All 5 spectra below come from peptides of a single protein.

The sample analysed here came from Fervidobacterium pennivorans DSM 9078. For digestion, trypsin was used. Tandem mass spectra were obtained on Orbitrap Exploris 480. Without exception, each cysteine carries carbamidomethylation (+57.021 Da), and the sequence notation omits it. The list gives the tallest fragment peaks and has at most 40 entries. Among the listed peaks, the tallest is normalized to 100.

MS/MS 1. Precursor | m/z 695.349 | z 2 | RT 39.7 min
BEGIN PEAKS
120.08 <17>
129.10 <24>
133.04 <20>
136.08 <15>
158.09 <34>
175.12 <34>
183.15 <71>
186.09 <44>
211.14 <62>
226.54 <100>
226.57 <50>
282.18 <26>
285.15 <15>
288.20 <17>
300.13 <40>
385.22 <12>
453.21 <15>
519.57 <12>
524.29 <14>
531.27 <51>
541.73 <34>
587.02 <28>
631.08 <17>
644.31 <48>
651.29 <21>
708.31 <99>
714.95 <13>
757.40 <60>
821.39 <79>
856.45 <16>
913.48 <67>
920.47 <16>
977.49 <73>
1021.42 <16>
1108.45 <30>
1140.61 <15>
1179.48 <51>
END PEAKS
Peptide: NAGGLGVIGSGAM[Oxidation]NR (confidence 99%)
Assignments: 708.31 -> y7+, 821.39 -> y8+, 977.49 -> y10+, 913.48 -> y10-CH4SO+, 644.31 -> y7-CH4SO+, 186.09 -> b2+, 300.13 -> b4+, 158.09 -> a2+, 175.12 -> y1+, 651.29 -> y6+, 453.21 -> b6-NH3+, 1140.61 -> y13-CH4SO+, 285.15 -> internal GGLG

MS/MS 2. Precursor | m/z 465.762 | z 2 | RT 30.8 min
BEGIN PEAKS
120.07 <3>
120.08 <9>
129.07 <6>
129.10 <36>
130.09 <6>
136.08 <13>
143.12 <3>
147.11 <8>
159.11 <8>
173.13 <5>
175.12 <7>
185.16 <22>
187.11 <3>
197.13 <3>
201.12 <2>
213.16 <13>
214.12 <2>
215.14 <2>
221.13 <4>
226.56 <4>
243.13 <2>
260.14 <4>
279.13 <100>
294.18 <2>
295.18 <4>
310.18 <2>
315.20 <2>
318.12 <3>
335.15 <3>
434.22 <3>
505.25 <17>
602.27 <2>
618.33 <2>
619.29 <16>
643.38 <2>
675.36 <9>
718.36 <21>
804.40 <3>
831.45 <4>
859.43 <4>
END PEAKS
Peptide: VLVNAVCR (confidence 99%)
Assignments: 185.16 -> a2+, 718.36 -> y6+, 505.25 -> y4+, 619.29 -> y5+, 213.16 -> b2+, 175.12 -> y1+, 831.45 -> y7+, 335.15 -> y2+, 318.12 -> y2-NH3+, 434.22 -> y3+, 602.27 -> y5-NH3+

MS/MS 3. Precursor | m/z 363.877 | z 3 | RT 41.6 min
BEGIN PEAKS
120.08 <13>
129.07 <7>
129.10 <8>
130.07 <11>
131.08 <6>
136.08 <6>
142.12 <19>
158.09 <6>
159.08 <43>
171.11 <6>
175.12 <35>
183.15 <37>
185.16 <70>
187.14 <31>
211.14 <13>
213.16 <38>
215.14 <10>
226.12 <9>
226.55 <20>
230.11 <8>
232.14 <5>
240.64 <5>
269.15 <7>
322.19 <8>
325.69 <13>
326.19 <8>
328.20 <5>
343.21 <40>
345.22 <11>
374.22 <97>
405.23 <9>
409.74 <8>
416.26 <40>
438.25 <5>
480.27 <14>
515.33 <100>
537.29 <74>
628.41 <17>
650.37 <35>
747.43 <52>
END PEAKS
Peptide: ITGAPLGHPAR (confidence 99%)
Assignments: 537.29 -> y5+, 159.08 -> internal TG, 343.21 -> y3+, 183.15 -> internal PL-CO, 650.37 -> y6+, 175.12 -> y1+, 187.14 -> a2+, 480.27 -> y4+, 325.69 -> y6++, 211.14 -> internal PL, 215.14 -> b2+, 405.23 -> internal PLGH, 226.12 -> internal GAP, 409.74 -> y8++, 230.11 -> internal TGA, 269.15 -> y5++, 129.07 -> internal GA, 131.08 -> internal TG-CO, 158.09 -> y1-NH3+, 171.11 -> internal LG, 438.25 -> y9++, 240.64 -> y4++

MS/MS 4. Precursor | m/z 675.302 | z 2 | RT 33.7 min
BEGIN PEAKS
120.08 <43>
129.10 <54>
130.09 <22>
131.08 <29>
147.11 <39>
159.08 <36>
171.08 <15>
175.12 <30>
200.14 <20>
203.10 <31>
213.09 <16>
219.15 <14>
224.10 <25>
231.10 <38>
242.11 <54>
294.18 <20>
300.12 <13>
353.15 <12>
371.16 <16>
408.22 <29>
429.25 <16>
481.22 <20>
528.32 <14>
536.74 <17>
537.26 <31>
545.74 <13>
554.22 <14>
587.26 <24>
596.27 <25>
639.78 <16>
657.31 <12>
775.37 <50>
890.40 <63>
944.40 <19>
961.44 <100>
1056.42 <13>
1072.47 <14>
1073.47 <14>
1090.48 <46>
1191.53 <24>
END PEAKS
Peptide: ASTEADTHENFK (confidence 99%)
Assignments: 961.44 -> y8+, 890.40 -> y7+, 129.10 -> y1-H2O+, 242.11 -> b3-H2O+, 775.37 -> y6+, 1090.48 -> y9+, 120.08 -> imm F, 147.11 -> y1+, 231.10 -> internal TE, 159.08 -> b2+, 203.10 -> internal TE-CO, 537.26 -> y4+, 408.22 -> y3+, 131.08 -> a2+, 596.27 -> y10++, 1191.53 -> y10+, 587.26 -> y10-H2O++, 130.09 -> y1-NH3+, 294.18 -> y2+, 481.22 -> y8++, 536.74 -> y9-H2O++, 213.09 -> internal TE-H2O, 639.78 -> y11++, 371.16 -> b4-H2O+, 1073.47 -> y9-H2O+ isotope, 1072.47 -> y9-H2O+, 545.74 -> y9++, 1056.42 -> b10+

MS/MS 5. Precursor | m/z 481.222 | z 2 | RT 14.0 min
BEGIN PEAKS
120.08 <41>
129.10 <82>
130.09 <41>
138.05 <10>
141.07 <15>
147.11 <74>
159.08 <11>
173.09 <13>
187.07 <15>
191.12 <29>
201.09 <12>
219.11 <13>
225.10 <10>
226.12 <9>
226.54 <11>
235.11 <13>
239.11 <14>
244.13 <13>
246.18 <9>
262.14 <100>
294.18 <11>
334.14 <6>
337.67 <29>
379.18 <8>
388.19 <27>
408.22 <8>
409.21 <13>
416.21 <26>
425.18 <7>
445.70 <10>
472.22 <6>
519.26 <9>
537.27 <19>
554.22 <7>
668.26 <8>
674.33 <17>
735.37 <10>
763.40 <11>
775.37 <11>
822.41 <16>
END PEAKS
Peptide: ADTHENFK (confidence 99%)
Assignments: 129.10 -> y1-H2O+, 147.11 -> y1+, 120.08 -> imm F, 130.09 -> y1-NH3+, 337.67 -> y5++, 388.19 -> y6++, 537.27 -> y4+, 674.33 -> y5+, 187.07 -> b2+, 239.11 -> internal TH, 159.08 -> a2+, 294.18 -> y2+, 775.37 -> y6+, 445.70 -> y7++, 519.26 -> y4-H2O+, 408.22 -> y3+, 668.26 -> b6+, 554.22 -> b5+, 425.18 -> b4+, 472.22 -> precursor-H2O++

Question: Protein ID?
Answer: Enoyl-(Acyl-carrier-protein) reductase II (Ferpe_0889, H9UBV8).

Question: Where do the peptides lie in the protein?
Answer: NAGGLGVIGSGAMNR (38-52), VLVNAVCR (156-163), ASTEADTHENFK (200-211), ADTHENFK (204-211), ITGAPLGHPAR (224-234).

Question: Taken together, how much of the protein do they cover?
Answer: Residue count: 46 covered of 315 total (15%).